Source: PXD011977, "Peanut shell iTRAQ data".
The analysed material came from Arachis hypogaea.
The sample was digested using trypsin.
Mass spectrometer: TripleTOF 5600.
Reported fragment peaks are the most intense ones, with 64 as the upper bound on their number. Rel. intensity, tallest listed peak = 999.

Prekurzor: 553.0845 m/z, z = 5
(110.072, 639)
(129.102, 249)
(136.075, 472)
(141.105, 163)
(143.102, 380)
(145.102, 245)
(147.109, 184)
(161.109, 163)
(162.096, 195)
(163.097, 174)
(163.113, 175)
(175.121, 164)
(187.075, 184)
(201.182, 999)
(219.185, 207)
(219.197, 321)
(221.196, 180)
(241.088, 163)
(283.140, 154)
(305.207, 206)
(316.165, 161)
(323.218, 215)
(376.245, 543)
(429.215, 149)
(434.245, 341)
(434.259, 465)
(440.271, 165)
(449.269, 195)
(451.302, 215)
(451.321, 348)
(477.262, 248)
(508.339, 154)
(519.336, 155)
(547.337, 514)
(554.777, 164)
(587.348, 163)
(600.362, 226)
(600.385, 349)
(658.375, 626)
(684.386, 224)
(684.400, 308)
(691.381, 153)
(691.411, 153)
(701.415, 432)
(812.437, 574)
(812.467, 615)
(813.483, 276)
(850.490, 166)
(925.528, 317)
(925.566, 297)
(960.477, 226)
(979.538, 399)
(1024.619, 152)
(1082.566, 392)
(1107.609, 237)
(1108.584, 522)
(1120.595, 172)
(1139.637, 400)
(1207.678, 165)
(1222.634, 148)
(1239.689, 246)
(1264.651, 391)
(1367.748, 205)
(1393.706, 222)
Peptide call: (itraq8)-ELHQLVDTQEGVEEGREGK(itraq8)
Match probability: 99%
Close rivals: none found
Modified residues: an iTRAQ 8-plex tag on the N-terminus and an iTRAQ 8-plex tag on K19
Error: -23.2 ppm
Intensity explained: 30%
Cleavages seen: 14 of 18
Observed mass: 2760.386 Da
Order not shown by the fragments: T8-Q9, E10-G11, G15-E17
Annotation: 110.072 -> Imm-H | 434.259 -> b(1) | 451.321 -> y(1) | 508.339 -> y(2) | 519.336 -> a(2) | 547.337 -> b(2) | 684.400 -> b(3) | 812.467 -> b(4) | 850.490 -> y(5) | 925.528 -> b(5) | 979.538 -> y(6) | 1024.619 -> b(6) | 1108.584 -> y(7) | 1139.637 -> b(7) | 1207.678 -> y(8) | 1393.706 -> y(10)